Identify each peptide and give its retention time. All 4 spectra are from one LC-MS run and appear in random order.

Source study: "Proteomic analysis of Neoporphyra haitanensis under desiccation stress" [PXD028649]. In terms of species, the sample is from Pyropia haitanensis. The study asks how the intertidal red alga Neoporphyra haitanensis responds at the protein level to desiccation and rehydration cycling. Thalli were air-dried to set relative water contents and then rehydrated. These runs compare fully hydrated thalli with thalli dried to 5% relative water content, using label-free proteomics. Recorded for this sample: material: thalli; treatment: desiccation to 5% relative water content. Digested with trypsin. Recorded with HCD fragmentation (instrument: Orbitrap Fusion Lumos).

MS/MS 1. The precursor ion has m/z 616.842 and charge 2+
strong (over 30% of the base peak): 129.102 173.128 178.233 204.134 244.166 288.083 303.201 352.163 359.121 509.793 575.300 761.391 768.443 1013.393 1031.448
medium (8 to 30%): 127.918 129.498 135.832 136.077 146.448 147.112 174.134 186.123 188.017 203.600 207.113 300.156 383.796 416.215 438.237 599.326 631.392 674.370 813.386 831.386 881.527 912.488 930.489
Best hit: VDHIHAGTVVGK (confidence 99%)
Peak labels:
- y1-H2O, 129.102
- y1, 147.112
- y2-H2O, 186.123
- y2, 204.134
- y3, 303.201
- b3, 352.163
- b8 2+, 416.215
- y10 2+, 509.793
- y8, 768.443
- b8-H2O, 813.386
- y9, 881.527
- b9, 930.489
Recorded at 15.3 min

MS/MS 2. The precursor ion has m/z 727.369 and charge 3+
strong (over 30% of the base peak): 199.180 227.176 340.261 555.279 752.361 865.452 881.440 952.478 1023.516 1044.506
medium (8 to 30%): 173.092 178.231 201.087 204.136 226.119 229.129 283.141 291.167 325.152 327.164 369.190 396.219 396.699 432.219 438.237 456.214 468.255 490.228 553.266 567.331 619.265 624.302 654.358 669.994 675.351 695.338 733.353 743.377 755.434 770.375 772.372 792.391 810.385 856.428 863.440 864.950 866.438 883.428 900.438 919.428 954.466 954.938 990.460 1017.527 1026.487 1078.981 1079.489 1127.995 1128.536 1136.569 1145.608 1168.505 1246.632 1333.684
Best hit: PQTEVPGTAYLASIGAADFSGK (confidence 99%)
Peak labels:
- int TA, 173.092
- y2, 204.136
- b2, 226.119
- y3, 291.167
- b3, 327.164
- y4, 438.237
- b4, 456.214
- int PGTAY, 490.228
- y5, 553.266
- b5, 555.279
- y6, 624.302
- y7, 695.338
- y8, 752.361
- b8-H2O, 792.391
- y9, 865.452
- b9, 881.440
- y10, 952.478
- y11, 1023.516
- b10-H2O, 1026.487
- b10, 1044.506
Recorded at 52.8 min

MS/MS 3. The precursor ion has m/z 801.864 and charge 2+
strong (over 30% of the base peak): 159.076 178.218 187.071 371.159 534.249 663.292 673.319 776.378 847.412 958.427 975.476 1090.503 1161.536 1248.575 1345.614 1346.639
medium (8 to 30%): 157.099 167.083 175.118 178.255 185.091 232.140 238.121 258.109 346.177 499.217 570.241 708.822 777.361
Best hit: DAAPSADQALEGMNGR (confidence 99%)
Peak labels:
- int PS-CO, 157.099
- a2, 159.076
- int PS-H2O, 167.083
- y1, 175.118
- int PS, 185.091
- b2, 187.071
- y2, 232.140
- b3, 258.109
- y3, 346.177
- int PSAD, 371.159
- int PSADQ, 499.217
- y5, 534.249
- y6, 663.292
- y13 2+, 673.319
- y14 2+, 708.822
- y7, 776.378
- y8, 847.412
- y9-NH3, 958.427
- y9, 975.476
- y10, 1090.503
- y11, 1161.536
- y12, 1248.575
- y13, 1345.614
Recorded at 26.0 min

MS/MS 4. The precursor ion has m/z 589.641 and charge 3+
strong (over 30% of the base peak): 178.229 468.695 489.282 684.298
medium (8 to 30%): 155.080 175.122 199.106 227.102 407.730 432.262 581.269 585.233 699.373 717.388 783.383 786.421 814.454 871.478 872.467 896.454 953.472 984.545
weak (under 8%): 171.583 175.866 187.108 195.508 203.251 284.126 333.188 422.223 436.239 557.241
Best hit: MMGGHAVVLGPEVGVGTR (confidence 99%)
Peak labels:
- y1, 175.122
- int PE, 227.102
- int GPE, 284.126
- y3, 333.188
- y8 2+, 407.730
- y4, 432.262
- y9 2+, 436.239
- y5, 489.282
- a6, 557.241
- b12-H2O 2+, 581.269
- b6, 585.233
- b7, 684.298
- y7-H2O, 699.373
- y7, 717.388
- b8, 783.383
- y8, 814.454
- y9, 871.478
- b9, 896.454
- b10, 953.472
- y10, 984.545
Recorded at 31.9 min